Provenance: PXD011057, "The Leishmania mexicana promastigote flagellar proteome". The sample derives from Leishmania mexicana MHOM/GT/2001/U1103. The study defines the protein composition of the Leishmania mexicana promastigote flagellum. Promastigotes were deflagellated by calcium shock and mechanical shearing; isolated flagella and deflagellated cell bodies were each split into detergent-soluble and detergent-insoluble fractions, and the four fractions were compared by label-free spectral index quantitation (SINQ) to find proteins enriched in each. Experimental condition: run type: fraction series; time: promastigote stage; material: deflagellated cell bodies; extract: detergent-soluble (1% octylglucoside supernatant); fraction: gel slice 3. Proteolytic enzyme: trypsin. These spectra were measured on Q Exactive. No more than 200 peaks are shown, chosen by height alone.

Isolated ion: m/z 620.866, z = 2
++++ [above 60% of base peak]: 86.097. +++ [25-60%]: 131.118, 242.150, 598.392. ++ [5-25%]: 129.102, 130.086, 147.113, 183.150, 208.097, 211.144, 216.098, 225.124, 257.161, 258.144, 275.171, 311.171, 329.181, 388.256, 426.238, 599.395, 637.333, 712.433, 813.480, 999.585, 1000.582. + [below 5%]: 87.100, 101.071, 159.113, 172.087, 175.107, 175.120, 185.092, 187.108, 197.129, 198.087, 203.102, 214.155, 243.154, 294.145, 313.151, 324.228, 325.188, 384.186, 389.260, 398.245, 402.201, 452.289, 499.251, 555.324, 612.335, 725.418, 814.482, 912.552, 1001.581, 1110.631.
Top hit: LQSVTNPIIQK
Match confidence: very high
PTMs: none | Intensity explained: 82% | Protein match: Glucose-regulated protein 78 (LMXM_28_1200, E9AZT9) | Precursor neutral mass: 1239.717 Da | Order not shown by the fragments: L1-Q2, P7-I8
Fragment ions:
y1 147.113
y2 275.171
y3 388.256
y5 598.392
y6 712.433
y7 813.480
y8 912.552
y9 999.585
b2 242.150
b3 329.181
y1-H2O 129.102
y1-NH3 130.086
y2-H2O 257.161
y2-NH3 258.144
y7-H2O²⁺ 398.245
y10-H2O²⁺ 555.324
b2-NH3 225.124
b3-H2O 311.171
a2 214.155
internal SV-CO 159.113
internal PI-CO 183.150
internal SV 187.108
internal QS-H2O 198.087
internal PI 211.144
internal QS 216.098
internal TNP 313.151
internal PII 324.228
internal NPI 325.188
internal SVTN 402.201
internal TNPI 426.238
internal PIIQ 452.289
L/I immonium 86.097
Q immonium 101.071
L/I immonium iso1 87.100
b2 iso1 243.154
y3 iso1 389.260
y5 iso1 599.395
y7 iso1 814.482
y9 iso1 1000.582
y9 iso2 1001.581